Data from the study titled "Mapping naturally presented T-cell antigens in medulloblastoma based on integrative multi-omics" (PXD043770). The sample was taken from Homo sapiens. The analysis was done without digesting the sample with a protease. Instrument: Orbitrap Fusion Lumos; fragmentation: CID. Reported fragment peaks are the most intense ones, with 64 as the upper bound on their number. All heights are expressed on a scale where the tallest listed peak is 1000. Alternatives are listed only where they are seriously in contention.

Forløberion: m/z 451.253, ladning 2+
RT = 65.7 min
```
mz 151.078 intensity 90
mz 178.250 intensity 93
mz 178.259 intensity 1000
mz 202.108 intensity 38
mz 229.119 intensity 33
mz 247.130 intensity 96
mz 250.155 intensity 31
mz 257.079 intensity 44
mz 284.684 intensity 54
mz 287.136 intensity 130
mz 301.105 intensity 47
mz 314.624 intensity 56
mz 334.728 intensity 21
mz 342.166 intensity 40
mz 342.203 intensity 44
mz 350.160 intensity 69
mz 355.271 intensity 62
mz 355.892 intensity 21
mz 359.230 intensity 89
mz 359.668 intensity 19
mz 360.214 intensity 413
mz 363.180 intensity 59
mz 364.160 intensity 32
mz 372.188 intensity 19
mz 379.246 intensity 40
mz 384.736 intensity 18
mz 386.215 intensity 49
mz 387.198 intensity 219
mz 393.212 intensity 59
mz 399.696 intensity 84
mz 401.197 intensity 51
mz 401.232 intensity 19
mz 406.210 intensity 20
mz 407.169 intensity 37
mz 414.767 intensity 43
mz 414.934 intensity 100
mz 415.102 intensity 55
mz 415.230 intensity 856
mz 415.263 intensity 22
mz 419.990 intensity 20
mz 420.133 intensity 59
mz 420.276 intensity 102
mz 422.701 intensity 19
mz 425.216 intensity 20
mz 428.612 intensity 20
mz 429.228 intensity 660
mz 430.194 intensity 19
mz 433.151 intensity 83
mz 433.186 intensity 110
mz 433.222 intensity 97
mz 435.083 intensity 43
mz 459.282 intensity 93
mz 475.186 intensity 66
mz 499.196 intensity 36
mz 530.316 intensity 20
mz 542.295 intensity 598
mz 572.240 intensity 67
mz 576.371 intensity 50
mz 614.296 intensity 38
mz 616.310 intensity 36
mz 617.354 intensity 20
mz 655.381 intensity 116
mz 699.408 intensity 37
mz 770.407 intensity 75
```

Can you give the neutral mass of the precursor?
It is 900.491 Da, since (m/z − 1.00728) × 2 gives that value.

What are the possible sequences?
GQVSAVLDI
P(correct): 0.95
Alternative assignments: TVQNVLDL, 0.05
The evidence is split between these peptides.

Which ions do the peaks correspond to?
542.295  b_6
360.214  y_3
655.381  b_7
247.130  y_2
459.282  y_4
770.407  b_8
342.203  y_3-18
229.119  y_2-18
425.216  b_5-18
530.316  y_5
617.354  y_6
372.188  b_4

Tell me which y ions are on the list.
y2, y3, y4, y5 and y6.